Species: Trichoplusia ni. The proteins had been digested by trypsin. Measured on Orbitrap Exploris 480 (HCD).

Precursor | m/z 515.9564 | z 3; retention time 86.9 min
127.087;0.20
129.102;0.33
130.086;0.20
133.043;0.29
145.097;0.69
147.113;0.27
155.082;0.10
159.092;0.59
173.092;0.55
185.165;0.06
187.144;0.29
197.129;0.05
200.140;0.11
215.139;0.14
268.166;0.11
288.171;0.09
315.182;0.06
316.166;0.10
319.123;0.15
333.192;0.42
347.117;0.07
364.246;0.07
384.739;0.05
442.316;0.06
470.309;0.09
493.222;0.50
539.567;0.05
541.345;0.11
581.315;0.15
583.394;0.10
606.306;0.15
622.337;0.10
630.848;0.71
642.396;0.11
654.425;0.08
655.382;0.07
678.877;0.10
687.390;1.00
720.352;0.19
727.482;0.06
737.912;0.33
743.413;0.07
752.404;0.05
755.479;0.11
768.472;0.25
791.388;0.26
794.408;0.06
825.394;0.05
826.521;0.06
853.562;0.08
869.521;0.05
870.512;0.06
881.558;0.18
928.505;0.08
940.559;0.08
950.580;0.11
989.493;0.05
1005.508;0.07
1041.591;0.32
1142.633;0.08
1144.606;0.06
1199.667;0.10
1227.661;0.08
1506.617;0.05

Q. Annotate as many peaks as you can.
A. {"y1-H2O": 129.102, "y1-NH3": 130.086, "imm. C(cam)": 133.043, "a2": 145.097, "y1": 147.113, "b2-H2O": 155.082, "imm. W": 159.092, "b2": 173.092, "internal-TL-CO": 187.144, "internal-TL-H2O": 197.129, "internal-TL": 215.139, "b3-H2O": 268.166, "y2-H2O": 315.182, "y2-NH3": 316.166, "internal-C(cam)W-CO": 319.123, "y2": 333.192, "internal-C(cam)W": 347.117, "internal-TLVR": 470.309, "y3": 493.222, "b5": 541.345, "y9++": 581.315, "y4": 606.306, "y10-NH3++": 622.337, "y10++": 630.848, "b6": 642.396, "y11-NH3++": 678.877, "y11++": 687.390, "y5": 720.352, "a7": 727.482, "y12++": 737.912, "b7": 755.479, "y6": 791.388, "b8": 826.521, "b9": 940.559, "y8": 1005.508, "y9-NH3": 1144.606}

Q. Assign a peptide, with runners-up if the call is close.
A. ATLVRTLANLC(cam)WK
Match probability: 99%
Alternatives: n/a

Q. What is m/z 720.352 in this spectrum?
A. That's y5 at m/z 720.352, in other words the last 5 residues (NLCWK), charge 1+.